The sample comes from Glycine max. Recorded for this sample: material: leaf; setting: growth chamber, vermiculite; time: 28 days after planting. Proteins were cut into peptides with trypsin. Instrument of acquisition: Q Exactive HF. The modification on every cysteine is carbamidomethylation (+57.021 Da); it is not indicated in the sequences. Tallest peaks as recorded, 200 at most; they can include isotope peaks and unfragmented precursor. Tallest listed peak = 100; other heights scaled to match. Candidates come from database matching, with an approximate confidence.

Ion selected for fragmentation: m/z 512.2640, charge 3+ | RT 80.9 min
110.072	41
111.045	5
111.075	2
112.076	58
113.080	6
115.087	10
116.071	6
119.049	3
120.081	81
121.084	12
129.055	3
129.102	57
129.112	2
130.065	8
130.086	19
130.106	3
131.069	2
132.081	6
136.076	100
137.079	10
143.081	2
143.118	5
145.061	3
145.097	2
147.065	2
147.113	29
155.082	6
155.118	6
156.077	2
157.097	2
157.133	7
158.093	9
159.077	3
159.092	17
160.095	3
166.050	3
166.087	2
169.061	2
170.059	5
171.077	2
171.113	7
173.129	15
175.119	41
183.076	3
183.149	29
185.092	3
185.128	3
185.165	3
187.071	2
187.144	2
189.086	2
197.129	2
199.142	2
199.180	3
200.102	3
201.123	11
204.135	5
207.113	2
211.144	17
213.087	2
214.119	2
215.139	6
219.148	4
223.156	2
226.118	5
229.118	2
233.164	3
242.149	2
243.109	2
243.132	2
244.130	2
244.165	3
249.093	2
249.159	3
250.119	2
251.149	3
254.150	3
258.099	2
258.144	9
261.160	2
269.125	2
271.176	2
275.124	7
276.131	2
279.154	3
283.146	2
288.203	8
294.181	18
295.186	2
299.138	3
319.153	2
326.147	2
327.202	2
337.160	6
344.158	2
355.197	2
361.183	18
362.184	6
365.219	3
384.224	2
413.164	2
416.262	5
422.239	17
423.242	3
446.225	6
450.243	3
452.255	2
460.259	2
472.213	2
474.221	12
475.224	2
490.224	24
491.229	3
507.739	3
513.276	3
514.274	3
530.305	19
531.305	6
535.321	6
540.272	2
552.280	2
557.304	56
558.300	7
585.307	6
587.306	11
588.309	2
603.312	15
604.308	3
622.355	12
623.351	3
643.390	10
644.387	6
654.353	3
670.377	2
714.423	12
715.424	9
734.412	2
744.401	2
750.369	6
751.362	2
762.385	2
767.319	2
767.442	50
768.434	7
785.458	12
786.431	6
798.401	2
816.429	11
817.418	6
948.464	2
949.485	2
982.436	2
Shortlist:
#1 AQHHLYYSIGAFK | almost certain
Monoisotopic mass: 1533.7728 Da
Precursor error: -1.7 ppm
Intensity explained: 37%
Bonds covered: 11 of 12
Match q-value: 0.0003
Species: Glycine max
Stretches of unproven order: A1-Q2
Peak annotations: 136.076: Imm-Y, 120.081: Imm-F, 129.102: y1-H2O, 110.072: Imm-H, 147.113: y1, 130.086: y1-NH3, 294.181: y2, 422.239: y4, 121.084: Imm-F iso1, 474.221: b4, 622.355: y6, 587.306: b5, 137.079: Imm-Y iso1, 337.160: b3, 535.321: y5, 446.225: a4, 750.369: b6, 200.102: b2, 365.219: y3, 423.242: y4 iso1, 183.076: b2-NH3, 276.131: internal-GAF, 475.224: b4 iso1, 295.186: y2 iso1, 319.153: b3-H2O, 588.309: b5 iso1, 111.075: Imm-H iso1, 242.149: internal-IGA
Another precursor seems to contribute: SGLPLPGVER/2 at m/z 512.79, with 145.061: b2, 175.119: y1, 258.144: b3, 355.197: b4, 557.304: y5, 767.442: y7